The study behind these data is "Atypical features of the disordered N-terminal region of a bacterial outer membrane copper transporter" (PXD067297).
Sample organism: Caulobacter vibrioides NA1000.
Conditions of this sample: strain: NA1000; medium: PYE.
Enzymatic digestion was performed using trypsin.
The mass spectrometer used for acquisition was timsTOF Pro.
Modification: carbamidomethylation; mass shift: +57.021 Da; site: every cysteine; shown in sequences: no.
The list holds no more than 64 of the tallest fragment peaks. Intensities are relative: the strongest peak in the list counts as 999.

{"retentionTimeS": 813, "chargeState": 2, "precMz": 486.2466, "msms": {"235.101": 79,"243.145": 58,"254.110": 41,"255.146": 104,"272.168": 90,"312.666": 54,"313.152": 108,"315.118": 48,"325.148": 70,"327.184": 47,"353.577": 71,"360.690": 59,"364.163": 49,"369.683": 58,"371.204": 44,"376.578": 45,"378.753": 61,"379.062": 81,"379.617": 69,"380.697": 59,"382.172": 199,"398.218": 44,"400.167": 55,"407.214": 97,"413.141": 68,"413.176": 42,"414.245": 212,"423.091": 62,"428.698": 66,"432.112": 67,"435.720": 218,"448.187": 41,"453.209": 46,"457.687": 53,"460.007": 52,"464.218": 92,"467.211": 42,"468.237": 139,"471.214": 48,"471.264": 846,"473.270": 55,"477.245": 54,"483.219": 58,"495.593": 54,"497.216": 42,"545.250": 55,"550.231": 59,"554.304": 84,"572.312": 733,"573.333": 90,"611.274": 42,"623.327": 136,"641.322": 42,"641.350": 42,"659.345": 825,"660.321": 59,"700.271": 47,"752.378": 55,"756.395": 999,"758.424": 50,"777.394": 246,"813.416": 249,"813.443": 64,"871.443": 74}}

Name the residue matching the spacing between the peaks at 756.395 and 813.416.
Gap of 57.021 observed, consistent with residue mass 57.021 for glycine (G).

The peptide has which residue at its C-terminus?
Arginine, symbol R.

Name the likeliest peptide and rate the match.
1. TGGPSTGAAPR (99%)

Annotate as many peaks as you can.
{"272.17": "y2", "414.25": "y4", "471.26": "y5", "572.31": "y6", "659.35": "y7", "756.40": "y8", "813.42": "y9", "407.21": "y9^2", "435.72": "y10^2", "313.15": "b4", "255.15": "y2-NH3", "554.30": "y6-H2O", "641.32": "y7-H2O", "382.17": "b5-H2O", "483.22": "b6-H2O", "611.27": "b8-H2O", "477.25": "parent-H2O^2"}